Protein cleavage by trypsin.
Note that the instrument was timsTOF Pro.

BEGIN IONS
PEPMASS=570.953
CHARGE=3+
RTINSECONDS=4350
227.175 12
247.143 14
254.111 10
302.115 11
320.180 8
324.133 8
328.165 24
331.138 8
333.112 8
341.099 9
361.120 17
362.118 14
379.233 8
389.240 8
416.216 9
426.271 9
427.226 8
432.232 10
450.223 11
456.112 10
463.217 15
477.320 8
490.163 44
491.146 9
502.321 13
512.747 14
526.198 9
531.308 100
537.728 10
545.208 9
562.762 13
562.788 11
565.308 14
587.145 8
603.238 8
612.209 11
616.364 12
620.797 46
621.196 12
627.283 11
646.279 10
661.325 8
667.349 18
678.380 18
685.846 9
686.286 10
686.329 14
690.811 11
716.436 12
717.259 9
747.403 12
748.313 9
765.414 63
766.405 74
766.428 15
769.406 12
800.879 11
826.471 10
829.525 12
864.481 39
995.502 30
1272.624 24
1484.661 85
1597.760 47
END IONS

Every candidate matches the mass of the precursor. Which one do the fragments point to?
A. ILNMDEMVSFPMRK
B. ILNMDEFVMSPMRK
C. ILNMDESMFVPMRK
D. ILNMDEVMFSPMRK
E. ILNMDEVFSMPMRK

The peptide is ILNMDEMVSFPMRK (A). Matches (b and y ions) = 9 for A, 6 for B, 6 for C, 7 for D and 6 for E.

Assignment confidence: 99%
Peak assignments: b_2 at 227.175, int. NMD at 361.120, int. NMDE at 490.163, y_4 at 531.308, y_9^2 at 562.788, y_5 at 678.380, y_6-H2O at 747.403, y_6 at 765.414, y_7 at 864.481, y_8 at 995.502, y_12 at 1484.661, y_13 at 1597.760